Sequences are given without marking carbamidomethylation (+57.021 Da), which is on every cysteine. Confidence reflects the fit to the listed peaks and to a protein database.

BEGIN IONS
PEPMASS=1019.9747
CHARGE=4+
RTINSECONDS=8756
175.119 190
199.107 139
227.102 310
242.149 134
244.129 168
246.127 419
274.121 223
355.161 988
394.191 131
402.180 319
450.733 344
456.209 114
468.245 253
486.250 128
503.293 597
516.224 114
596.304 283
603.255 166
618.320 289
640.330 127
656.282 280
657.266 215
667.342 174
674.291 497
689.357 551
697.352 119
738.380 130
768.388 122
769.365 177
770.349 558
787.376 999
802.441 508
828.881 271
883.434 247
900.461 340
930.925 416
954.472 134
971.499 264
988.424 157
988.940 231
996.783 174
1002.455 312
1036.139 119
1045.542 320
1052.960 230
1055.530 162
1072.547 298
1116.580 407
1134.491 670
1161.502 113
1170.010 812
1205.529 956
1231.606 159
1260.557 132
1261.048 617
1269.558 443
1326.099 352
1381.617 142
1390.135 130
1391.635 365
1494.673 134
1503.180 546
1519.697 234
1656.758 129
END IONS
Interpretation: CLQNSAIIATPEQLQAAYEDGFHQCDAGWLADQTVR
Match probability: 99%
Modified residues: only the fixed ones | Elemental formula: C175H266N50O59S2 | Monoisotopic mass: 4075.8793 Da | Bond coverage: 28 of 35 | Observed mass: 4075.870 Da | Termini: one end was not made by the enzyme
Peaks accounted for: {"y1": 175.12, "y4": 503.29, "y5": 618.32, "y6": 689.36, "y7": 802.44, "y9": 1045.54, "y10": 1116.58, "y11": 1231.61, "y12": 1391.64, "y13": 1519.70, "y14": 1656.76, "y14++": 828.88, "y16++": 930.93, "y18++": 1052.96, "y19++": 1134.49, "y20++": 1170.01, "y21++": 1205.53, "y22++": 1269.56, "y23++": 1326.10, "y24++": 1390.14, "y26++": 1503.18, "y26+++": 1002.46, "y27+++": 1036.14, "b2": 274.12, "b3": 402.18, "b4": 516.22, "b5": 603.26, "b6": 674.29, "b7": 787.38, "b8": 900.46, "b9": 971.50, "b10": 1072.55, "y8-NH3++": 486.25, "y20-NH3++": 1161.50, "y22-H2O++": 1260.56, "y22-NH3++": 1261.05, "y24-NH3++": 1381.62, "y26-NH3++": 1494.67, "b6-H2O": 656.28, "b6-NH3": 657.27, "b7-H2O": 769.37, "b7-NH3": 770.35, "b8-NH3": 883.43, "b9-NH3": 954.47, "a2": 246.13, "internal TP": 199.11, "internal PE": 227.10, "internal LQ": 242.15, "internal PEQ": 355.16, "internal TPEQ": 456.21, "internal PEQL": 468.25, "internal PEQLQ": 596.30, "internal PEQLQA": 667.34}

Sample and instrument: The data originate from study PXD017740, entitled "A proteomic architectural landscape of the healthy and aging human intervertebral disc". organism=Homo sapiens. Recorded for this sample: material: intervertebral disc; extract: 4M guanidine hydrochloride extract, tryptic peptides; fraction: high pH reversed-phase fraction 2. Digestion enzyme: trypsin. The spectra come from Orbitrap Fusion Lumos, and fragmentation was by HCD.